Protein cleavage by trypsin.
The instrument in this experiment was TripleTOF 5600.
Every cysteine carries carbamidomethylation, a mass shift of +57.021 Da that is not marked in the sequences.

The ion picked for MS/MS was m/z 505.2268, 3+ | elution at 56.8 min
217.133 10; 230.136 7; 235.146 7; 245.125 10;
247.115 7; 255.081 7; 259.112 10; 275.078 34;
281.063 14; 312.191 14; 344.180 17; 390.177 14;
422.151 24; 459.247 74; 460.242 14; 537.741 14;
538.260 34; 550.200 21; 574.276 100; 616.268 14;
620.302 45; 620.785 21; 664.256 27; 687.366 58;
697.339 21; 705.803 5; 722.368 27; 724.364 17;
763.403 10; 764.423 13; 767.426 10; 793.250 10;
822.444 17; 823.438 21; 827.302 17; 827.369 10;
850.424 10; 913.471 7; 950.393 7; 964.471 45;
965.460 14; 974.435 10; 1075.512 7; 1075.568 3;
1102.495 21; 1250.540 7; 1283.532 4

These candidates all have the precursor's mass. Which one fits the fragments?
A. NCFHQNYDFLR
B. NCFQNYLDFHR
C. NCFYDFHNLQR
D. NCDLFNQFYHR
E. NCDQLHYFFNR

Choose B, NCFQNYLDFHR. Looking at matched b and y ions, we get 3 for A, 12 for B, 3 for C, 2 for D and 2 for E.

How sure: 99%
Explained peaks:
y4 574.276
y3 459.247
y5 687.366
y7 964.471
y9++ 620.302
y8-NH3++ 538.260
b2 275.078
b5 664.256
b3 422.151
b4 550.200
b6 827.302
y5++ 344.180
int FQN 390.177
y6 850.424
y8-NH3 1075.512